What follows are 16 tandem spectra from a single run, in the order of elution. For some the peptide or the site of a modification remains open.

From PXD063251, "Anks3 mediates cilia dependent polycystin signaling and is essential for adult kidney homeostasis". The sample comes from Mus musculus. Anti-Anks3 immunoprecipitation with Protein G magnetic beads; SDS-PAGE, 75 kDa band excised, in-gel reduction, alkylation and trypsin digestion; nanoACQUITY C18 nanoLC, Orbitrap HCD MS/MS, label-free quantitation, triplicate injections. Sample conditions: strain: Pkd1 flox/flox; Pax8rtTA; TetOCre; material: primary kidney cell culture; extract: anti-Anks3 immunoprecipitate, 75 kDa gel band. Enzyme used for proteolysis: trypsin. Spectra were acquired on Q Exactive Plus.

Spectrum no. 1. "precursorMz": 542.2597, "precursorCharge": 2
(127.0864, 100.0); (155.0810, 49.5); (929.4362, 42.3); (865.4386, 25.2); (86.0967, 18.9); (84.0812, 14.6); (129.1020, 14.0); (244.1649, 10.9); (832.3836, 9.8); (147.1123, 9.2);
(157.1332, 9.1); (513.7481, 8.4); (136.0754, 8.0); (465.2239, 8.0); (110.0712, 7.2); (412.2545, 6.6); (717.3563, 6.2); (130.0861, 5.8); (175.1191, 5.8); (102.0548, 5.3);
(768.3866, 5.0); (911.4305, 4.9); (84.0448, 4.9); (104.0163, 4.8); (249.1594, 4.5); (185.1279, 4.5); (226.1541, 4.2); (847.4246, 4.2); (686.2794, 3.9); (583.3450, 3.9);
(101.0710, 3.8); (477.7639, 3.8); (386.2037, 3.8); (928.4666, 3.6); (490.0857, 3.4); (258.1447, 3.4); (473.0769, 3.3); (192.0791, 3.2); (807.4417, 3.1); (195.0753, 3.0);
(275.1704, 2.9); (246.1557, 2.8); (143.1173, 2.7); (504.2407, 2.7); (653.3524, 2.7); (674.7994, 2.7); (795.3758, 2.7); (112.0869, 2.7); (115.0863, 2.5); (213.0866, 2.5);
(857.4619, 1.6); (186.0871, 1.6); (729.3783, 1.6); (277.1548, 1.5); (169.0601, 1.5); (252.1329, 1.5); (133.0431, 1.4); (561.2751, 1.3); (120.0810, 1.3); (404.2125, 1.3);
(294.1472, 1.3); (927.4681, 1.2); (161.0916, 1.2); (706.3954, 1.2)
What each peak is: 147.1123 = y1 | 244.1649 = y2 | 412.2545 = y4 | 717.3563 = y7 | 832.3836 = y8 | 929.4362 = y9 | 465.2239 = y9^2+ | 513.7481 = y10^2+ | 155.0810 = b2 | 252.1329 = b3 | 129.1020 = y1-H2O | 130.0861 = y1-NH3 | 226.1541 = y2-H2O | 768.3866 = y8-CH4SO | 865.4386 = y9-CH4SO | 911.4305 = y9-H2O | 127.0864 = a2 | 213.0866 = PN[Deamidated] internal | 84.0812 = immonium K-NH3
Peptide: GPPN[Deamidated]GM[Oxidation]TPAPK (prob. 0.99)
Elemental formula: C46H74N12O16S
Mass error: -1.7 ppm
Species: Mus musculus

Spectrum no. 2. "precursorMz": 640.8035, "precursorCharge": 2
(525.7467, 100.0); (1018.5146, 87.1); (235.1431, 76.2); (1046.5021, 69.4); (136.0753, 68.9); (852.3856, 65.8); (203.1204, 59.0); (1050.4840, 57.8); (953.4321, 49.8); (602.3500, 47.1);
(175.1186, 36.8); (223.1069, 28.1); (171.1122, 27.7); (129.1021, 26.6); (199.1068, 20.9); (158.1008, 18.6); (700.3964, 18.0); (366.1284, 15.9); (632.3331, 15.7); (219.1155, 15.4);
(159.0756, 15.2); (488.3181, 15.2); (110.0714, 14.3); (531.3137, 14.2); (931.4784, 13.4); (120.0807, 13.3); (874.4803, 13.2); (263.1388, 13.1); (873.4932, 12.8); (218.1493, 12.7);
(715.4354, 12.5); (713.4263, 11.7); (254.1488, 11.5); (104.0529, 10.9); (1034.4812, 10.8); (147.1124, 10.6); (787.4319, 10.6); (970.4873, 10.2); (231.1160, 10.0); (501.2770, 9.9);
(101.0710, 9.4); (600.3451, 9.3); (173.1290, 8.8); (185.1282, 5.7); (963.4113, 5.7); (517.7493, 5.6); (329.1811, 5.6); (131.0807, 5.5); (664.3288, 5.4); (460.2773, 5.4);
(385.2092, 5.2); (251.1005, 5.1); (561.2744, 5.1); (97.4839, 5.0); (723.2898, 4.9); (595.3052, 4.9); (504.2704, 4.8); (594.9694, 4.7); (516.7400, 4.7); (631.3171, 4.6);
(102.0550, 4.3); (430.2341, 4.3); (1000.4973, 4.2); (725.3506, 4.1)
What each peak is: 175.1186 = y1 | 632.3331 = y6 | 852.3856 = y8 | 953.4321 = y9 | 1050.4840 = y10 | 525.7467 = y10^2+ | 231.1160 = b2 | 516.7400 = y10-H2O^2+ | 203.1204 = a2 | 329.1811 = GASL internal | 102.0550 = immonium E | 104.0529 = immonium M
Peptide: MVPTGM[Dioxidation]GASLER (prob. 0.90)
Elemental formula: C51H89N15O19S2
Mass error: +1.9 ppm
Species: Mus musculus

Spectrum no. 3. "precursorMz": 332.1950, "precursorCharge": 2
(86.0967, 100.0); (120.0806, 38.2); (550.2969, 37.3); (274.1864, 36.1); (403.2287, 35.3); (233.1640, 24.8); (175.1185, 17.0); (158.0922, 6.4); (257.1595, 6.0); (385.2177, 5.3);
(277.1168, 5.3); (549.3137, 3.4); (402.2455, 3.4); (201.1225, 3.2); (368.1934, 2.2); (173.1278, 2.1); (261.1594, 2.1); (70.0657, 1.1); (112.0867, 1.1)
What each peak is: none
Peptide: unknown

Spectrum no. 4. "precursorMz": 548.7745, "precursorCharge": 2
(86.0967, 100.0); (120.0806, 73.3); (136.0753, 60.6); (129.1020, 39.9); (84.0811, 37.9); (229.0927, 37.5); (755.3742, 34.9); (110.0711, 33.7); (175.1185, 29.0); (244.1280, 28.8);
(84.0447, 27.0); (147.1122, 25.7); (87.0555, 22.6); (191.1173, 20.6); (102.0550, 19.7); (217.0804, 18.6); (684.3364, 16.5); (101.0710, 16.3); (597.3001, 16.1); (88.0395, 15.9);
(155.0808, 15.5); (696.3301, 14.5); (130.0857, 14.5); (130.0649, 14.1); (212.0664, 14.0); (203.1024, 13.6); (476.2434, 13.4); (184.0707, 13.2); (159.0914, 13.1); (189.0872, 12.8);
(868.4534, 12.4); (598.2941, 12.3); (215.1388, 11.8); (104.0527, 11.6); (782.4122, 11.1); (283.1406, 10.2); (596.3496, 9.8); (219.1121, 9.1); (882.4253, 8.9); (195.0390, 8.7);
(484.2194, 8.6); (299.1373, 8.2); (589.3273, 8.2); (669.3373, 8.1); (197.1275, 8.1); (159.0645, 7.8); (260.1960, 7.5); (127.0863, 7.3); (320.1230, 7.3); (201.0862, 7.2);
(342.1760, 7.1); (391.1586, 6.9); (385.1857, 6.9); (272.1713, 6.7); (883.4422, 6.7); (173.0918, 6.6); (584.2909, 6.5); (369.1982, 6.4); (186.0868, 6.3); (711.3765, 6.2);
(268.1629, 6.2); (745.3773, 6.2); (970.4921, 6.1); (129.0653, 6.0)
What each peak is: 147.1122 = y1 | 260.1960 = y2 | 597.3001 = y4 | 684.3364 = y5 | 755.3742 = y6 | 868.4534 = y7 | 229.0927 = b2 | 342.1760 = b3 | 129.1020 = y1-H2O | 130.0857 = y1-NH3 | 212.0664 = b2-NH3 | 87.0555 = a1 | 84.0811 = immonium K-NH3 | 86.0967 = immonium L/I | 136.0753 = immonium Y
Peptide: NNLASC[Propionamide]YLK (prob. 0.75) or something unlisted (prob. 0.25)

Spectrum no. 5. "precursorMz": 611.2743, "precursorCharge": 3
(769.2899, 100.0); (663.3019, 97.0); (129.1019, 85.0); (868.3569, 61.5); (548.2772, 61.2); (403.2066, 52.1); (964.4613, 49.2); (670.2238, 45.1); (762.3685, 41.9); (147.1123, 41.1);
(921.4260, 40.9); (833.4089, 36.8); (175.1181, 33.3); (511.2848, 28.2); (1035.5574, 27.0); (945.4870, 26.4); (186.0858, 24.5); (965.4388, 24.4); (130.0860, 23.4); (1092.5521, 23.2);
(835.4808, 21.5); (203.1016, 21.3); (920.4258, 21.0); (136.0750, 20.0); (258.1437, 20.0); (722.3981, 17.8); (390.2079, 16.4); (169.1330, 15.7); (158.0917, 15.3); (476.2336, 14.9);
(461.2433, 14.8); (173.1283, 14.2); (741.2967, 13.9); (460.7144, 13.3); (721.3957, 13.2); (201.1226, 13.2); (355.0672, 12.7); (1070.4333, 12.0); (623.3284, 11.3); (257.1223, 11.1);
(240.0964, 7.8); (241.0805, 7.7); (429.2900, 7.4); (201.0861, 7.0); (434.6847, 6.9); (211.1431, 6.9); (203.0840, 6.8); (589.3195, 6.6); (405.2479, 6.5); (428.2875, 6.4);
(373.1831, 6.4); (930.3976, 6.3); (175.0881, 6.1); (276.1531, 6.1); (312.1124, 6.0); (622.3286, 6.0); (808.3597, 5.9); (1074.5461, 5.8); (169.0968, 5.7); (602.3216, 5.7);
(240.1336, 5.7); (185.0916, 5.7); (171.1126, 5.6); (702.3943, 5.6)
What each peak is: 175.1181 = y1 | 390.2079 = y3 | 461.2433 = y4 | 548.2772 = y5 | 663.3019 = y6 | 762.3685 = y7 | 833.4089 = y8 | 312.1124 = b2 | 670.2238 = b5 | 769.2899 = b6 | 868.3569 = b7 | 434.6847 = b7^2+ | 1070.4333 = b9 | 158.0917 = y1-NH3 | 373.1831 = y3-NH3 | 741.2967 = a6 | 171.1126 = AV internal | 175.0881 = MA-CO internal | 203.0840 = MA internal
Peptide: C[Propionamide]HEDNVVMAVDSATNR (prob. 0.75) or something unlisted (prob. 0.25)

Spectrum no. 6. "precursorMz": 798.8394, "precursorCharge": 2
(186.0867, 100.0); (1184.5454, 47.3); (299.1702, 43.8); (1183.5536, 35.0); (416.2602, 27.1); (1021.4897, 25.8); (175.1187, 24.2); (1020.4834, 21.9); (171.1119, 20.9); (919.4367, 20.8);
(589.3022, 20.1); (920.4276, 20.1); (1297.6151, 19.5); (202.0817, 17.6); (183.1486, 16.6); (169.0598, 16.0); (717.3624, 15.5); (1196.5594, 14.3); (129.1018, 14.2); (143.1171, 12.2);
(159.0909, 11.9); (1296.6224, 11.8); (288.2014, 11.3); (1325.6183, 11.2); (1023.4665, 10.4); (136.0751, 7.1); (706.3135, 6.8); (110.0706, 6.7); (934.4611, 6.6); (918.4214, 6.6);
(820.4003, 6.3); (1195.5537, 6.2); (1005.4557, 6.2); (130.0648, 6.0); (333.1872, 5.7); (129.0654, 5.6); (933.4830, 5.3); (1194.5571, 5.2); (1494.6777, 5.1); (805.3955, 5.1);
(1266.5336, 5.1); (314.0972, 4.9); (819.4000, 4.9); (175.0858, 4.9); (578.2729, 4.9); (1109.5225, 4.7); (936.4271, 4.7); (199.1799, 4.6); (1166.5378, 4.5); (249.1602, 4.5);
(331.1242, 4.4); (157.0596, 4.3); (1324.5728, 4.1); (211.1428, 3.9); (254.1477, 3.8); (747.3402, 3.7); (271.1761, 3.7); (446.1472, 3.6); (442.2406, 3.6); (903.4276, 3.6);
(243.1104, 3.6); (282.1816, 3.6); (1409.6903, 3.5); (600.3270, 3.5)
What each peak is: 175.1187 = y1 | 288.2014 = y2 | 416.2602 = y3 | 805.3955 = y6 | 936.4271 = y7 | 1023.4665 = y8 | 1266.5336 = y10 | 202.0817 = b2 | 331.1242 = b3 | 446.1472 = b4 | 271.1761 = y2-NH3 | 1005.4557 = y8-H2O | 314.0972 = b3-NH3 | 159.0909 = immonium W
Peptide: SNEDQSMGNW[Dioxidation]QIR (prob. 0.80) or something unlisted (prob. 0.20)

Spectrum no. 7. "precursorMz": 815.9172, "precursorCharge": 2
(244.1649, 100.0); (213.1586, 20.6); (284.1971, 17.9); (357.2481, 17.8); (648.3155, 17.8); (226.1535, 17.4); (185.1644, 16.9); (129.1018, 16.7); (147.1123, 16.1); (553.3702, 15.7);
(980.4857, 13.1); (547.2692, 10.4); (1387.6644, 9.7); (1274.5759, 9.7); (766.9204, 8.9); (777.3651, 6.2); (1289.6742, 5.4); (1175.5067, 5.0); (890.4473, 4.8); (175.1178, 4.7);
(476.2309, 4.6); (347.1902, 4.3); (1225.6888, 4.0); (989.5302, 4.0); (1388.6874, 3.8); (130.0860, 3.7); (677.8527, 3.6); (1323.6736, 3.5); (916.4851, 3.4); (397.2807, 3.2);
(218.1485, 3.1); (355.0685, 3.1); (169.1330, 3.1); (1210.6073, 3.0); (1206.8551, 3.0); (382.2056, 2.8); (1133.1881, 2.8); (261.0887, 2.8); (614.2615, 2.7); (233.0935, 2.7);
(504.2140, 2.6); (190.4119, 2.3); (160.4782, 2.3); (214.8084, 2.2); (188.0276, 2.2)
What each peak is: 147.1123 = y1 | 244.1649 = y2 | 357.2481 = y3 | 553.3702 = y5 | 213.1586 = b2 | 284.1971 = b3 | 397.2807 = b4 | 1175.5067 = b10 | 1274.5759 = b11 | 1387.6644 = b12 | 129.1018 = y1-H2O | 130.0860 = y1-NH3 | 226.1535 = y2-H2O | 989.5302 = y9-H3PO4 | 980.4857 = b9-H3PO4 | 1289.6742 = b12-H3PO4 | 1323.6736 = b12-CH4SO | 185.1644 = a2 | 766.9204 = precursor-H3PO4^2+
Peptide: IVALM[Oxidation]ETHS[Phospho]PVLPK (prob. 0.85) or IVALM[Oxidation]ET[Phospho]HSPVLPK (prob. 0.15)
Positional isomers that this scan does not fully resolve.
Elemental formula: C70H120N17O23PS
Mass error: -0.2 ppm
Species: Mus musculus

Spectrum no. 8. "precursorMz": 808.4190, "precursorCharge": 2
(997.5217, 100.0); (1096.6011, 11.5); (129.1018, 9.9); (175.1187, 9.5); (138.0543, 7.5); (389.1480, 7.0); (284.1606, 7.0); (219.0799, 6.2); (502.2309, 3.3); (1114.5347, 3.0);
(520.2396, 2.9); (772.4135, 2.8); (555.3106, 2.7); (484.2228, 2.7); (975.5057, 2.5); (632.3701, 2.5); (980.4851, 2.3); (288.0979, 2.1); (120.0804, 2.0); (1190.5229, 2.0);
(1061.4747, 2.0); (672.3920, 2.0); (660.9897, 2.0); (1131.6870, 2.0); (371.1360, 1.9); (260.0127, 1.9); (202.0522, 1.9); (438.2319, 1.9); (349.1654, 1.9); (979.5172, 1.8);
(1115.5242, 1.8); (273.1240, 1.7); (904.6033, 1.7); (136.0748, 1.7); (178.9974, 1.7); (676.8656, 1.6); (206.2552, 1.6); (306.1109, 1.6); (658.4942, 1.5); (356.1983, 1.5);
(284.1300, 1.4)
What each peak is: 175.1187 = y1 | 349.1654 = y2 | 772.4135 = y7 | 997.5217 = y9 | 1096.6011 = y10 | 219.0799 = b2 | 306.1109 = b3 | 520.2396 = b5 | 288.0979 = b3-H2O | 389.1480 = b4-H2O | 502.2309 = b5-H2O | 555.3106 = b6-CH4SO
Peptide: AM[Oxidation]STLVPQGGPVLC[Propionamide]R (prob. 0.90)
Elemental formula: C68H118N20O21S2
Mass error: +0.8 ppm
Species: Mus musculus

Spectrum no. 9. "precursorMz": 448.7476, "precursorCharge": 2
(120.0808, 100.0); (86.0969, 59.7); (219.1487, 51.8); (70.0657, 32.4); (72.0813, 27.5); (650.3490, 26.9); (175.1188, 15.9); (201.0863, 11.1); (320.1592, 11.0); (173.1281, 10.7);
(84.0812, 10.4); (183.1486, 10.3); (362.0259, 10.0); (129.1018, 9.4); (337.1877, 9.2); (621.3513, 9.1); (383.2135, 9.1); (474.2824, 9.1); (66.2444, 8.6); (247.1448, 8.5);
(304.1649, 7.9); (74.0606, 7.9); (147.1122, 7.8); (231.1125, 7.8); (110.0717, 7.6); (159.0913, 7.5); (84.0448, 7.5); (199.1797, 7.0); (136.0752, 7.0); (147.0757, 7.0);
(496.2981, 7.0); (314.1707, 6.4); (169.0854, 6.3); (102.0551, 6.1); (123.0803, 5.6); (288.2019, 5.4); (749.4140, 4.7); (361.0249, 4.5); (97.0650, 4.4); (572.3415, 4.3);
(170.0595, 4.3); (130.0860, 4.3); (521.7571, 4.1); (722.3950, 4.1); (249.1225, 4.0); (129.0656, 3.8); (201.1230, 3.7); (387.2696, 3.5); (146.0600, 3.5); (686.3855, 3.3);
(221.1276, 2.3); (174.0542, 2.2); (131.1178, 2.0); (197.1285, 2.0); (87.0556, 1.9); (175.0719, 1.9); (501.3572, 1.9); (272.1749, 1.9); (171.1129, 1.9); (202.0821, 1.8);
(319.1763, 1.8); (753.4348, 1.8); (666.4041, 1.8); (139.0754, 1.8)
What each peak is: 147.1122 = y1 | 337.1877 = y2 | 650.3490 = y5 | 749.4140 = y6 | 247.1448 = b2 | 129.1018 = y1-H2O | 130.0860 = y1-NH3 | 319.1763 = y2-H2O | 320.1592 = y2-NH3 | 219.1487 = a2 | 171.1129 = VA internal | 201.0863 = AE internal | 304.1649 = LW[Trp->Kynurenin] internal | 314.1707 = AEL internal | 72.0813 = immonium V | 84.0448 = immonium E-H2O | 84.0812 = immonium K-NH3 | 86.0969 = immonium L/I | 102.0551 = immonium E | 120.0808 = immonium F | 159.0913 = immonium W
Peptide: FVAELW[Trp->Kynurenin]K (prob. 0.45) or something unlisted (prob. 0.55)

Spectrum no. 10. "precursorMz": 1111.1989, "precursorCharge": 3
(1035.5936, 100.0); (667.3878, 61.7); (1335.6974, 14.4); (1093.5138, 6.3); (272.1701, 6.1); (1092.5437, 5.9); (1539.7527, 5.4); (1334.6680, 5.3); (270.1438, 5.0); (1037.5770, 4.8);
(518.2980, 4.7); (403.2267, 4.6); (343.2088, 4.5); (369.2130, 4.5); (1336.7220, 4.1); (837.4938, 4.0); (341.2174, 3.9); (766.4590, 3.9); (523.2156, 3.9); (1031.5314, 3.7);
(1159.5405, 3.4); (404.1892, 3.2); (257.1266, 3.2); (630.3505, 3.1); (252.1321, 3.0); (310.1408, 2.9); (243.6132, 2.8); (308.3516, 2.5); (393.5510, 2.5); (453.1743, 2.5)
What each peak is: 272.1701 = y2 | 343.2088 = y3 | 667.3878 = y6 | 766.4590 = y7 | 837.4938 = y8 | 1035.5936 = y10 | 518.2980 = y10^2+ | 252.1321 = PTA-H2O internal | 257.1266 = QQ internal | 270.1438 = PTA internal | 369.2130 = VPTA internal
Peptide: LAM[Oxidation]DFGGAGAAQQGLTDSC[Carbamidomethyl]QSGGVPTAVPNLAPR via the M+1 peak (prob. 0.60) or something unlisted (prob. 0.40)

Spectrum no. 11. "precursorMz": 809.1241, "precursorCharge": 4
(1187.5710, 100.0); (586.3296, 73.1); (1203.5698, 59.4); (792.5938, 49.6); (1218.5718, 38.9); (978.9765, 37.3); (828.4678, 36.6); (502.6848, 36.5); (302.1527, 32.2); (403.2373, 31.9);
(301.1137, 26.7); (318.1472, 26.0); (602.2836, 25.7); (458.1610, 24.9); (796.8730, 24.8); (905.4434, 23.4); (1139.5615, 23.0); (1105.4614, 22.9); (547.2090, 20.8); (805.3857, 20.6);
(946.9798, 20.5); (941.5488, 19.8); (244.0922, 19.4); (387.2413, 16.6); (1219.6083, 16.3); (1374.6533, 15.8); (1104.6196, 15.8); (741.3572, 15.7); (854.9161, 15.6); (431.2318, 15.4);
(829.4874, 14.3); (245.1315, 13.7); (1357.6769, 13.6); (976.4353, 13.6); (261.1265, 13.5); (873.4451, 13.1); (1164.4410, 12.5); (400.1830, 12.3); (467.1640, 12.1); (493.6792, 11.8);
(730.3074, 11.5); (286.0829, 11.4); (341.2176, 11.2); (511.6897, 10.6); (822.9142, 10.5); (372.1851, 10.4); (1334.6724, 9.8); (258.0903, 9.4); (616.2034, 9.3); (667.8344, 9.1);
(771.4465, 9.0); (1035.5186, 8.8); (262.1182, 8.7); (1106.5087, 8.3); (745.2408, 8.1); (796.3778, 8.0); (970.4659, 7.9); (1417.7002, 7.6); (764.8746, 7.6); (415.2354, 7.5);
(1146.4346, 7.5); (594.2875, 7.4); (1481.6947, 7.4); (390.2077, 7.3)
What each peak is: 390.2077 = y3 | 586.3296 = y5 | 771.4465 = y7 | 828.4678 = y8 | 941.5488 = y9 | 1104.6196 = y10 | 1334.6724 = y12 | 667.8344 = y12^2+ | 1481.6947 = y13 | 741.3572 = y13^2+ | 805.3857 = y14^2+ | 854.9161 = y15^2+ | 905.4434 = y16^2+ | 978.9765 = y17^2+ | 1035.5186 = y18^2+ | 1164.4410 = b11 | 1417.7002 = y13-CH4SO | 796.3778 = y14-H2O^2+ | 796.8730 = y14-NH3^2+ | 822.9142 = y15-CH4SO^2+ | 873.4451 = y16-CH4SO^2+ | 946.9798 = y17-CH4SO^2+ | 970.4659 = y17-NH3^2+ | 286.0829 = b2-H2O | 616.2034 = b5-H2O | 745.2408 = b6-H2O | 1146.4346 = b11-H2O
Peptide: E[Methyl]C[Carbamidomethyl]SQDESTAAAIFTVQM[Oxidation]DDYLGGKPVQSR (prob. 0.30) or EC[Carbamidomethyl]SQD[Methyl]ESTAAAIFTVQM[Oxidation]DDYLGGKPVQSR (prob. 0.10) or something unlisted (prob. 0.60)
Positional isomers that this scan does not fully resolve.

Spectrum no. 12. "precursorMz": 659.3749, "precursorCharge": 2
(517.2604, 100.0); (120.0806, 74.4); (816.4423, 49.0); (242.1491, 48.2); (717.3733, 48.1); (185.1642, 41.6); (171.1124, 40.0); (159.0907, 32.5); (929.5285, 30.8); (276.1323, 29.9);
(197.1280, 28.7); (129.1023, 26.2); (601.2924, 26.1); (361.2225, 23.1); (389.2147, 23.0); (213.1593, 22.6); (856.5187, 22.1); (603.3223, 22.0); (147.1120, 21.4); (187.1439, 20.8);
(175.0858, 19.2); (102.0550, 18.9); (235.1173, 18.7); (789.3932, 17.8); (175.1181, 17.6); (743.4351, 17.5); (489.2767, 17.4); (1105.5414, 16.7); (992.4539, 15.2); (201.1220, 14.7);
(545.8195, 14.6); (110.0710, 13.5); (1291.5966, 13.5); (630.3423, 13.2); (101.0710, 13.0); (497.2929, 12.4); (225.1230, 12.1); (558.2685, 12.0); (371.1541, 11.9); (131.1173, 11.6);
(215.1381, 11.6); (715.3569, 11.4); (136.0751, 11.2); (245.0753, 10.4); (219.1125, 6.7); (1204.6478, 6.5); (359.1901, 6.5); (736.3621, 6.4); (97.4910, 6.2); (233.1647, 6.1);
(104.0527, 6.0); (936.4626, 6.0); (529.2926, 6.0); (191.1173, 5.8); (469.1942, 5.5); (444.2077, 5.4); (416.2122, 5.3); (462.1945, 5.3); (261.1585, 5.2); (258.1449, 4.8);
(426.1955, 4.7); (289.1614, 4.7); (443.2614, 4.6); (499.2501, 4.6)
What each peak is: 147.1120 = y1 | 517.2604 = y5 | 630.3423 = y6 | 717.3733 = y7 | 359.1901 = y7^2+ | 816.4423 = y8 | 929.5285 = y9 | 1204.6478 = y12 | 171.1124 = b2 | 242.1491 = b3 | 389.2147 = b4 | 129.1023 = y1-H2O | 258.1449 = y2-H2O | 499.2501 = y5-H2O | 361.2225 = a4 | 276.1323 = GAF internal | 371.1541 = PSGE internal | 102.0550 = immonium E | 120.0806 = immonium F
Peptide: IGAFLVSLPSGEK (prob. 0.99)
Elemental formula: C61H100N14O18
Mass error: +0.9 ppm
Species: Mus musculus

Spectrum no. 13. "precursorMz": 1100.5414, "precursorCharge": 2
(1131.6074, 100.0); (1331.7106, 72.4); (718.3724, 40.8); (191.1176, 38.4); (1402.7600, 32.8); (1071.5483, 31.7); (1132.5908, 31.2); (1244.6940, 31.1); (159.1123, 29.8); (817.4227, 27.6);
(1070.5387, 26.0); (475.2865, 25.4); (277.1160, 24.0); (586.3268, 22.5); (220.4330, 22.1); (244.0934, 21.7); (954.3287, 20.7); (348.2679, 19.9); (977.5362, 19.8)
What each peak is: 475.2865 = y4 | 718.3724 = y6 | 1131.6074 = y10 | 1244.6940 = y11 | 1331.7106 = y12 | 1402.7600 = y13 | 586.3268 = y5-H2O | 191.1176 = a2 | 244.0934 = NE internal
Peptide: AFEDTSFASLSNLVNENTLK (prob. 0.90)
Elemental formula: C96H150N24O35
Mass error: -0.6 ppm
Species: Mus musculus

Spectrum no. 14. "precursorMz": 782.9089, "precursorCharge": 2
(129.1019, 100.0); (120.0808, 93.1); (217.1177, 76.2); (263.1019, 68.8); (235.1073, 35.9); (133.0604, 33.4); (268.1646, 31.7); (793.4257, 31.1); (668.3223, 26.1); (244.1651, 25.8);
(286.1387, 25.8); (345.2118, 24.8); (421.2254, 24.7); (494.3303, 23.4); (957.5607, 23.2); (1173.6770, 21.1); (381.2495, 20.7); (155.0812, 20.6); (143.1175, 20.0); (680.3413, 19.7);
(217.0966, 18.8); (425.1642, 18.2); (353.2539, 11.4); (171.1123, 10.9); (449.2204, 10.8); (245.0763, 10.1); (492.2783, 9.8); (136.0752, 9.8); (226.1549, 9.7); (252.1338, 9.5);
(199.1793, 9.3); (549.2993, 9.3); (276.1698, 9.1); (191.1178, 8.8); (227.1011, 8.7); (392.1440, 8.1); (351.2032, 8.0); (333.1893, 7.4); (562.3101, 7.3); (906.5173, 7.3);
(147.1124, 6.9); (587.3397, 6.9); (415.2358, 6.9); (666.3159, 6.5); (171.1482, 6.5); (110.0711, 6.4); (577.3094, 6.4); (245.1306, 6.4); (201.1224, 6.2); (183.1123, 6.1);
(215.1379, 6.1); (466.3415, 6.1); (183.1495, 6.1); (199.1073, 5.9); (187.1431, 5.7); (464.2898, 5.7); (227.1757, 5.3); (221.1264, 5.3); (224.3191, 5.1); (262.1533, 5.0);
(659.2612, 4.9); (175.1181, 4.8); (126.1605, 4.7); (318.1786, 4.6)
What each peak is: 217.1177 = y2 | 345.2118 = y3 | 492.2783 = y4 | 549.2993 = y5 | 680.3413 = y6 | 793.4257 = y7 | 906.5173 = y8 | 1173.6770 = y11 | 587.3397 = y11^2+ | 263.1019 = b2 | 392.1440 = b3 | 199.1073 = y2-H2O | 235.1073 = a2 | 268.1646 = PGL internal | 333.1893 = GFK internal | 381.2495 = PGLI internal | 415.2358 = ILMG internal | 449.2204 = LMGF internal | 494.3303 = PGLIL internal | 120.0808 = immonium F
Peptide: FDEPGLILMGFKPT (prob. 0.99)
Elemental formula: C74H113N15O20S
Mass error: +1.6 ppm
Species: Mus musculus

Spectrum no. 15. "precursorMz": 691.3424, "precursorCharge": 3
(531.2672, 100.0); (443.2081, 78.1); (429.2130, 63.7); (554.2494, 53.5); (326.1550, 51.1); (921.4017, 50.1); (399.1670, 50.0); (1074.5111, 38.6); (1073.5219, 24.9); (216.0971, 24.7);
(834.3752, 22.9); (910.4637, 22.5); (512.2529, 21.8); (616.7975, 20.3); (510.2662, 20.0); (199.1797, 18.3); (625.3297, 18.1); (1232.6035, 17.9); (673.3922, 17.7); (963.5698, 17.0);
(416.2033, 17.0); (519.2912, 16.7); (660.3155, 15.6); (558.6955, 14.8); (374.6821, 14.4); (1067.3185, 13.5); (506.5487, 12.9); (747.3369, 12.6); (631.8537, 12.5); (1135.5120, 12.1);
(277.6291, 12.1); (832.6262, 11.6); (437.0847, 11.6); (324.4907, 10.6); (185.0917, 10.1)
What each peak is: 531.2672 = y4 | 660.3155 = y5 | 747.3369 = y6 | 834.3752 = y7 | 921.4017 = y8 | 1232.6035 = y11 | 616.7975 = y11^2+ | 216.0971 = b2 | 416.2033 = y3-H2O | 399.1670 = PWD internal | 512.2529 = PWDL internal | 625.3297 = PWDLL internal
Peptide: SQPWDLLPTLSSSEPW[Oxidation]GR (prob. 0.40) or something unlisted (prob. 0.60)

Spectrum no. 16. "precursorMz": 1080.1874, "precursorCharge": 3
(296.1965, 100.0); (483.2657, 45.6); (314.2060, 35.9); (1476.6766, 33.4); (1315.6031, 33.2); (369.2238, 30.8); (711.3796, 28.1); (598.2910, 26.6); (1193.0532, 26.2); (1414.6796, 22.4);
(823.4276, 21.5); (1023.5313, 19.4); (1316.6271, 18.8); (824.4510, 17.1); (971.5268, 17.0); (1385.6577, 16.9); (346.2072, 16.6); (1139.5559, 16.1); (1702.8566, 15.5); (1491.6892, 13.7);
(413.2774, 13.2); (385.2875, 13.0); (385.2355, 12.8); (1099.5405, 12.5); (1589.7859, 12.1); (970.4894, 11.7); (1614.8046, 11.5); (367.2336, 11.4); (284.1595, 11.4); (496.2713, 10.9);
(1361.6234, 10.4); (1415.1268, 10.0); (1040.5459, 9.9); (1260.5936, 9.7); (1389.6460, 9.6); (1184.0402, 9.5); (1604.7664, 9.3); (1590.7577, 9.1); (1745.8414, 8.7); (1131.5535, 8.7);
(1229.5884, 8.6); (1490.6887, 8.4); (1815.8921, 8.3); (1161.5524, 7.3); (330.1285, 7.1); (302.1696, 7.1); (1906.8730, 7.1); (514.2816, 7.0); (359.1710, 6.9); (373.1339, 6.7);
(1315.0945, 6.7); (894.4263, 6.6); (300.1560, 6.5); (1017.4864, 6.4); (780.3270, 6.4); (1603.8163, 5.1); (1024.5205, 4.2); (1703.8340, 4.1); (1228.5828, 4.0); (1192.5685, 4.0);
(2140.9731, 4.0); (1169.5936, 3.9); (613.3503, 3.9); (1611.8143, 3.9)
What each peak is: 346.2072 = y4 | 483.2657 = y5 | 598.2910 = y6 | 711.3796 = y7 | 824.4510 = y8 | 971.5268 = y9 | 1490.6887 = y13 | 314.2060 = b3 | 413.2774 = b4 | 613.3503 = b6 | 1385.6577 = y12-H2O | 296.1965 = b3-H2O | 300.1560 = VAE internal | 330.1285 = AEE internal | 359.1710 = NPF internal | 373.1339 = EEN internal | 1491.6892 = y13 M+1
Peptide: VTLVAEENPFSM[Oxidation]GMLLSEEC[Propionamide]FILDHGAAK (prob. 0.20) or VTLVAEENPFSMGM[Oxidation]LLSEEC[Propionamide]FILDHGAAK (prob. 0.20) or something unlisted (prob. 0.60)
Positional isomers that this scan does not fully resolve.